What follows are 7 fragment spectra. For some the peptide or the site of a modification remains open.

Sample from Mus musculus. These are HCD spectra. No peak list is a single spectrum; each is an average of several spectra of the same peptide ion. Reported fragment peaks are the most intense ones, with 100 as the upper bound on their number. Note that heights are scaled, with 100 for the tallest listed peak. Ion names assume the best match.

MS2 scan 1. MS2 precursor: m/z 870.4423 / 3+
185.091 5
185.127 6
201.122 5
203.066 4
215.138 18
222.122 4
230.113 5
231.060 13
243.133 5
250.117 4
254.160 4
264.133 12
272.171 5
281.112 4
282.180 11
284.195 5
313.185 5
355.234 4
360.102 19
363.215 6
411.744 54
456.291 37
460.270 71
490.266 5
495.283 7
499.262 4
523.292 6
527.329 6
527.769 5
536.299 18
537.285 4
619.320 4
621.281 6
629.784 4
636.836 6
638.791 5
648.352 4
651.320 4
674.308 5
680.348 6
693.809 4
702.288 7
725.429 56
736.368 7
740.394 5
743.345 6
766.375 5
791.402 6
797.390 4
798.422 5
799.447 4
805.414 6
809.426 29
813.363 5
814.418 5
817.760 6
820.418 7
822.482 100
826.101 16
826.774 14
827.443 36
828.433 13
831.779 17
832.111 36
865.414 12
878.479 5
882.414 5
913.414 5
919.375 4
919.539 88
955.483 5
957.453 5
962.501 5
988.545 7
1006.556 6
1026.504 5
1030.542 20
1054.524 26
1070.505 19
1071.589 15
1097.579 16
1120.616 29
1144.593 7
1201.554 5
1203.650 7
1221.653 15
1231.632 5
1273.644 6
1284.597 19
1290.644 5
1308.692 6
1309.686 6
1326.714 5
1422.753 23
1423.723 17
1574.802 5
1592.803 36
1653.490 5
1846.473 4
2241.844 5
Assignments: y4 = 456.291; y5 +A = 527.329; y7 +PT = 725.429; y7(2+) = 363.215; y8 +P = 822.482; y8(2+) = 411.744; y9 +P = 919.539; y9(2+) = 460.270; y12(2+) +NTS[Phospho] = 651.320; b2 +EI = 243.133; b7 = 827.443; b10 +PPV = 1120.616; b11 +T = 1221.653; b12 +S = 1308.692; b13 +N = 1422.753; y10-H3PO4 = 988.545; y12-NH3 = 1284.597; y23-H2O(2+) = 1231.632; b7-H2O = 809.426; b11-H2O = 1203.650; b15-H3PO4 = 1592.803; a2 = 215.138; a7 = 799.447; int. SP = 185.091; int. LA = 185.127; int. VT = 201.122; int. PR = 254.160; int. APL = 282.180; b7 13C = 828.433; b12 13C = 1309.686
First choice: EIPRPFSPPVTSNTS[Phospho]PPPTAPLAR
Estimated confidence: likely
Not ruled out: EIPRPFSPPVTSNT[Phospho]SPPPTAPLAR (unlikely); EIPRPFSPPVT[Phospho]SNTSPPPTAPLAR (unlikely)
Too few site-determining ions to place the modification firmly.

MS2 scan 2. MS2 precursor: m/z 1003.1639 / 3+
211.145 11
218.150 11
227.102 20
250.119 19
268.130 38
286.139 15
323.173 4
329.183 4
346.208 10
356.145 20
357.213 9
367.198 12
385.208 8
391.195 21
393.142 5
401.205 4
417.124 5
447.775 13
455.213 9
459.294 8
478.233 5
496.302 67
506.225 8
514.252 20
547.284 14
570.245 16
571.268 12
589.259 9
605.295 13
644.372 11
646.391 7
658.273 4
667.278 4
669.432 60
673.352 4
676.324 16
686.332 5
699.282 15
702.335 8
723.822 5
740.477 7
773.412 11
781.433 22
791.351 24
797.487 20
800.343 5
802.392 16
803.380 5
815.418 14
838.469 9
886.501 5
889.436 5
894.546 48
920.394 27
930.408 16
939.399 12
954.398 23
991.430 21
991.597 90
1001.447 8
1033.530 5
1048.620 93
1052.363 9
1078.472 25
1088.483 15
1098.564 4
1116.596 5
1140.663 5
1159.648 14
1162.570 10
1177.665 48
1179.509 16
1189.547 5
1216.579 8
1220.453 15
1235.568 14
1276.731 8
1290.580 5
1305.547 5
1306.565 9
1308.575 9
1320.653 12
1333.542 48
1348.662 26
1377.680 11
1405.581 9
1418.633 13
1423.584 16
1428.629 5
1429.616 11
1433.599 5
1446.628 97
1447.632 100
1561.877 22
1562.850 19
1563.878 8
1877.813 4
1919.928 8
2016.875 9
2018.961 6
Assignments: y2 +AK = 218.150; y3 +Q = 346.208; y4 +L = 459.294; y6 +PL = 669.432; y7 +A = 740.477; y8 +G = 797.487; y9 +P = 894.546; y9(2+) = 447.775; y10 +P = 991.597; y10(2+) = 496.302; y11 +G = 1048.620; y12 +E = 1177.665; y13 +V = 1276.731; y16 +PST = 1561.877; y16(2+) = 781.433; b4 = 417.124; b9 = 1052.363; b11 +PA = 1220.453; b12 +L = 1333.542; b12(2+) = 667.278; b13 +L = 1446.628; b13(2+) = 723.822; b19 = 2016.875; y3-NH3 = 329.183; y12-H2O = 1159.648; b9-H3PO4 = 954.398; b12-H3PO4 = 1235.568; b12-H2O(2+) = 658.273; b13-H3PO4 = 1348.662; b13-H2O = 1428.629; b13-NH3 = 1429.616; a12 = 1305.547; a13 = 1418.633; int. LP = 211.145; int. PST-H2O = 268.130; int. PST = 286.139; int. PPGA = 323.173; int. PSTV = 385.208; int. PSTVE = 514.252; int. PSTVEG = 571.268; b13 13C = 1447.632
First choice: DDGES[Phospho]QPRSPALLPSTVEGPPGAPLLQAK
Estimated confidence: possible
Not ruled out: DDGESQPRS[Phospho]PALLPSTVEGPPGAPLLQAK (possible)
Too few site-determining ions to place the modification firmly.

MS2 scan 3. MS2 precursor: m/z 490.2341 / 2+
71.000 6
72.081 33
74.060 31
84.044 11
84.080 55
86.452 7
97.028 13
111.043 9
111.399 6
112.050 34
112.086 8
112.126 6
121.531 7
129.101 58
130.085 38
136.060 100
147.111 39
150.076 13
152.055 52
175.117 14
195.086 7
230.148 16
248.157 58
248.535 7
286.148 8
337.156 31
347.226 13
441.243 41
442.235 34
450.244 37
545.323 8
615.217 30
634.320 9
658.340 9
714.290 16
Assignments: y1 +K = 147.111; y2 +T = 248.157; y3 +V = 347.226; y5 +PT = 545.323; y1-H2O = 129.101; y1-NH3 = 130.085; y2-H2O = 230.148; b3-H3PO4 = 337.156; b5-H2O = 615.217; b6-H3PO4 = 634.320; b6-H2O = 714.290; a1 = 84.044; parent-H3PO4(2+) = 441.243; imm V = 72.081; imm T = 74.060; imm K-NH3 = 84.080; imm R-NH3 = 112.086
First choice: Q[Gln->pyro-Glu]RS[Phospho]PTVTK
Estimated confidence: confident

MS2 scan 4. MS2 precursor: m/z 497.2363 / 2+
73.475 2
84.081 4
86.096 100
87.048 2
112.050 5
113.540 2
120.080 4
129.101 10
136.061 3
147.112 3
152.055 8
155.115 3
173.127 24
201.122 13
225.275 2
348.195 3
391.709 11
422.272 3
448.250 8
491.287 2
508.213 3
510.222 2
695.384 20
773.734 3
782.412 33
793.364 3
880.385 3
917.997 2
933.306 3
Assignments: y1 +K = 147.112; y7 = 793.364; y8 +S = 880.385; b2 +LS = 201.122; y1-H2O = 129.101; y7-H3PO4 = 695.384; y7-H3PO4(2+) = 348.195; y8-H3PO4 = 782.412; y8-H3PO4(2+) = 391.709; a2 = 173.127; parent-H3PO4(2+) = 448.250; imm K-NH3 = 84.081; imm L/I = 86.096
First choice: LSPT[Phospho]PPSSK
Estimated confidence: likely
Not ruled out: LSPTPPSS[Phospho]K (unlikely); LSPTPPS[Phospho]SK (unlikely)
Too few site-determining ions to place the modification firmly.

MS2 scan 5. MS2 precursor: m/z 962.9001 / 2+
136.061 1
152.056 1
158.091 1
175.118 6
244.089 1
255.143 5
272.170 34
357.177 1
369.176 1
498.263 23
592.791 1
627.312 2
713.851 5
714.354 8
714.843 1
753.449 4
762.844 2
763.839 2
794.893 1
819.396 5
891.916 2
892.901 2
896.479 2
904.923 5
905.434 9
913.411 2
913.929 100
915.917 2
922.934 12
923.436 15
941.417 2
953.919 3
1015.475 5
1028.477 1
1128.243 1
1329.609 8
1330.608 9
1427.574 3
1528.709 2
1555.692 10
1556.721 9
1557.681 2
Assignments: y1 +R = 175.118; y2 +P = 272.170; y13(2+) = 714.354; y14 +Q = 1555.692; y1-NH3 = 158.091; y2-NH3 = 255.143; y3-H2O = 369.176; parent-H3PO4(2+) = 913.929; parent-H2O(2+) = 953.919; y14 13C = 1556.721
First choice: S[Phospho]MAQVHLDAMETGSDPR
Estimated confidence: unlikely
Not ruled out: SMAQVHLDAMETGS[Phospho]DPR (unlikely); SMAQVHLDAMET[Phospho]GSDPR (unlikely)
Too few site-determining ions to place the modification firmly.

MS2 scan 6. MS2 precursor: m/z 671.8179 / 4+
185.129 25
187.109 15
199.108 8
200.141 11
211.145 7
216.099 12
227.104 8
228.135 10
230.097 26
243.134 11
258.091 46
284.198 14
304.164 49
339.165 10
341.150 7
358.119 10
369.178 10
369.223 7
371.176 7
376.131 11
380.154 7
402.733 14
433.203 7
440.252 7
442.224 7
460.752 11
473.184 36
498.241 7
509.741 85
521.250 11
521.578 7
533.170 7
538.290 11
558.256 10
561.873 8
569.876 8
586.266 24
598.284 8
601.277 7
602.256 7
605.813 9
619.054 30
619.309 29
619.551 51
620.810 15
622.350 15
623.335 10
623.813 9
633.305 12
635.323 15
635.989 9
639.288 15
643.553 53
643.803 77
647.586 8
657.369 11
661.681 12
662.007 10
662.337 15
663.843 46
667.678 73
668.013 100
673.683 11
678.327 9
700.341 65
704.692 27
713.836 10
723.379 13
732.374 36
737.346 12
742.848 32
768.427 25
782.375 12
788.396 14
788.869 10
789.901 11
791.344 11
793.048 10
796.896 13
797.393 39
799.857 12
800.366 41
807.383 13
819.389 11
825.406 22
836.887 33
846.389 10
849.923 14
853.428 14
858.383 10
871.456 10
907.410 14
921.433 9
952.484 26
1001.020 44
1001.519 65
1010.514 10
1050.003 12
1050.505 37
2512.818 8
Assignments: y2 +ER = 304.164; y3 +E = 433.203; y13(3+) = 521.250; y18(2+) = 1050.003; y18(3+) = 700.341; y22(4+) = 643.553; b2 +IP = 211.145; b3 +C[Carbamidomethyl] = 371.176; b5 +SQ = 586.266; y11-H3PO4(2+) = 635.323; y12-H3PO4(2+) = 663.843; y13-H3PO4(2+) = 732.374; y14-H3PO4(2+) = 796.896; y14-H2O(2+) = 836.887; y15-H3PO4(2+) = 853.428; y17-H3PO4(2+) = 952.484; y18-H3PO4(2+) = 1001.020; b15-H3PO4(2+) = 807.383; int. C[Carbamidomethyl]SQ-H2O = 358.119; int. C[Carbamidomethyl]SQ = 376.131; int. PC[Carbamidomethyl]SQ = 473.184; int. PPTIE = 538.290; y13(3+) 13C = 521.578; y22(4+) 13C = 643.803; y18-H3PO4(2+) 13C = 1001.519
First choice: IPC[Carbamidomethyl]SQPPTIEHGS[Phospho]INLPRSSEER
Estimated confidence: likely
Not ruled out: IPC[Carbamidomethyl]SQPPTIEHGSINLPRSS[Phospho]EER (unlikely); IPC[Carbamidomethyl]SQPPTIEHGSINLPRS[Phospho]SEER (unlikely)
Too few site-determining ions to place the modification firmly.

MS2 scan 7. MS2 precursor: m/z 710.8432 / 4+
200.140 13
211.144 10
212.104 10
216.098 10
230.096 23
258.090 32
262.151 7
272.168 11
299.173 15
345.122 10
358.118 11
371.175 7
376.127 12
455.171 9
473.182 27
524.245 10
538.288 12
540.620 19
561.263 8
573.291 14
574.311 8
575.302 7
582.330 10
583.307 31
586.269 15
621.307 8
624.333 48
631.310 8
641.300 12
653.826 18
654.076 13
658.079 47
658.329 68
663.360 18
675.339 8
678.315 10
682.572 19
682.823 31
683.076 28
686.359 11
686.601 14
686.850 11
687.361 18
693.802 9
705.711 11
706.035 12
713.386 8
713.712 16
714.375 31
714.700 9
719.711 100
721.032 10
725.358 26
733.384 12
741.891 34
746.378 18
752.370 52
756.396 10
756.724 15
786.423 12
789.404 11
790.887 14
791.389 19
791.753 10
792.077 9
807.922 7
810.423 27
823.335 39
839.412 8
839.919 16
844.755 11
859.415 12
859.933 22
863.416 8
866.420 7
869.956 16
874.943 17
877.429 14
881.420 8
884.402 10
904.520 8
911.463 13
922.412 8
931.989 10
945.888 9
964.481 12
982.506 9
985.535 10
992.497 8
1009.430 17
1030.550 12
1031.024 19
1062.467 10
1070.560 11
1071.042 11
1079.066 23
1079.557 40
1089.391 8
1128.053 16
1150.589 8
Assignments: y13(2+) = 790.887; y14(2+) +H = 859.415; y14(3+) = 573.291; y17(2+) +TIE = 1031.024; y18(2+) +P = 1079.557; y19(2+) +P = 1128.053; y19(3+) = 752.370; y22(3+) +C[Carbamidomethyl]SQ = 877.429; y23(4+) +P = 682.572; b2 +IP = 211.144; b3 +C[Carbamidomethyl] = 371.175; b5 +SQ = 586.269; b8 +PPT = 881.420; y5-H2O = 658.329; y12-H3PO4(2+) = 713.386; y13-H3PO4(2+) = 741.891; y14-H3PO4(2+) = 810.423; y15-H3PO4(2+) = 874.943; y18-H3PO4(2+) = 1030.550; y18-NH3(2+) = 1071.042; y19-H3PO4(2+) = 1079.066; b8-H2O = 863.416; parent-H3PO4(4+) = 686.359; int. PC[Carbamidomethyl]S = 345.122; int. C[Carbamidomethyl]SQ-H2O = 358.118; int. C[Carbamidomethyl]SQ = 376.127; int. PC[Carbamidomethyl]SQ = 473.182; int. PPTIE = 538.288; y23(4+) 13C = 682.823; y23(4+) 13C2 = 683.076; parent-H3PO4(4+) 13C = 686.601; parent-H3PO4(4+) 13C2 = 686.850; y13(2+) 13C = 791.389
First choice: IPC[Carbamidomethyl]SQPPTIEHGS[Phospho]INLPRSSEERR
Estimated confidence: unlikely
Not ruled out: IPC[Carbamidomethyl]SQPPTIEHGSINLPRS[Phospho]SEERR (unlikely); IPC[Carbamidomethyl]SQPPTIEHGSINLPRSS[Phospho]EERR (unlikely)
Too few site-determining ions to place the modification firmly.